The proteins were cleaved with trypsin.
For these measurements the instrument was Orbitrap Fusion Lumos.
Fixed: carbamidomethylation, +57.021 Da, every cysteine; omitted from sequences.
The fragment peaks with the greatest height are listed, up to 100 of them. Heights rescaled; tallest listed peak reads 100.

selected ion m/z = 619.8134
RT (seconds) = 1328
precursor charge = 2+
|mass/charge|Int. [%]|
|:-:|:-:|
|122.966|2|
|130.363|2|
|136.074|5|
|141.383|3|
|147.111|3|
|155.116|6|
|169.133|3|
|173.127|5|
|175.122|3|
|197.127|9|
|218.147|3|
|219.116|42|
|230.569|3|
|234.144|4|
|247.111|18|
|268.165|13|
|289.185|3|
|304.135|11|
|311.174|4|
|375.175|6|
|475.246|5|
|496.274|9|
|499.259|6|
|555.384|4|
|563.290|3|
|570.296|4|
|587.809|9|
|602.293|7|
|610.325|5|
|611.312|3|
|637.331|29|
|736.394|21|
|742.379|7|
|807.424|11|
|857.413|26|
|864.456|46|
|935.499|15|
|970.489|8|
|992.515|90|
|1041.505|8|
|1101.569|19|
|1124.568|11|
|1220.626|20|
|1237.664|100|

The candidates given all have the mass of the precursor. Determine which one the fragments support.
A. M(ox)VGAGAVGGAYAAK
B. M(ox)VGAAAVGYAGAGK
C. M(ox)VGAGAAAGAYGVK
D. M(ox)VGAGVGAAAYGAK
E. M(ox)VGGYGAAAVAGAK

Choose A, M(ox)VGAGAVGGAYAAK. Compare the matched b and y ions: 13 for A, 7 for B, 9 for C, 9 for D and 6 for E.

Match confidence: secure
Assigned peaks: 136.07 (imm(Y)), 147.11 (y1), 218.15 (y2), 219.12 (a2), 247.11 (b2), 289.19 (y3), 304.14 (b3), 375.18 (b4), 563.29 (y6-NH3), 587.81 (prec-CH4SO++), 602.29 (b7), 611.31 (prec-NH3++), 637.33 (y7), 736.39 (y8), 807.42 (y9), 864.46 (y10), 935.50 (y11), 992.52 (y12)